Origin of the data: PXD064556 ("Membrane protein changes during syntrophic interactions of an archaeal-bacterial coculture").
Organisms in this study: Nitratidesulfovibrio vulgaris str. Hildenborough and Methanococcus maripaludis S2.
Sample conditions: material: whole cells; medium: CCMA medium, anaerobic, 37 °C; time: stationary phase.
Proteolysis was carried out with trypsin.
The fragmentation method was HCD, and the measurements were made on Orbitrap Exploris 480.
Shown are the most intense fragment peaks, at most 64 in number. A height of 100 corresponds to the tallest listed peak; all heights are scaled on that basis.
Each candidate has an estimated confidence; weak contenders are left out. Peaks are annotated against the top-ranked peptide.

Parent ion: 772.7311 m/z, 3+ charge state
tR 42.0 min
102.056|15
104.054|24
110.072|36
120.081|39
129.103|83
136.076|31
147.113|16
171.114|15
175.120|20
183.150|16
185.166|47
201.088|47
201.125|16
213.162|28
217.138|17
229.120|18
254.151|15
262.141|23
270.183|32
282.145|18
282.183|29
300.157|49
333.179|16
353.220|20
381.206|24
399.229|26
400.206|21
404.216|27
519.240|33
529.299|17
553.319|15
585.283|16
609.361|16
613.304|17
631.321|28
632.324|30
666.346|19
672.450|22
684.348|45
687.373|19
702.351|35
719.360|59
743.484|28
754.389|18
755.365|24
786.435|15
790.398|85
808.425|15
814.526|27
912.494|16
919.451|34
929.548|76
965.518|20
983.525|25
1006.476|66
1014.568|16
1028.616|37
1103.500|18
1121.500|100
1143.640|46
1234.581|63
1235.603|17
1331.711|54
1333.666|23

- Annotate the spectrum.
  102.06 = a_1, 104.05 = immonium M, 129.10 = y_1-H2O, 147.11 = y_1, 171.11 = internal AV, 185.17 = internal VL-CO, 201.09 = b_2, 201.13 = internal SL, 213.16 = internal VL, 229.12 = internal LD, 262.14 = y_2, 270.18 = internal AVV, 282.15 = b_3-H2O, 282.18 = internal API, 300.16 = b_3, 333.18 = y_3, 353.22 = internal APIA, 399.23 = b_4, 404.22 = y_4, 519.24 = y_5, 609.36 = internal PIAVLD, 613.30 = b_6-H2O, 631.32 = b_6, 632.32 = y_6, 684.35 = b_7-H2O, 702.35 = b_7, 719.36 = y_7, 790.40 = y_8, 912.49 = b_9, 919.45 = y_9, 965.52 = b_10-H2O, 983.53 = b_10, 1006.48 = y_10, 1103.50 = y_11-H2O, 1121.50 = y_11, 1234.58 = y_12, 1333.67 = y_13

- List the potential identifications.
  EAVVMTAPIAVLDSEASLDAADK
ID confidence: 99%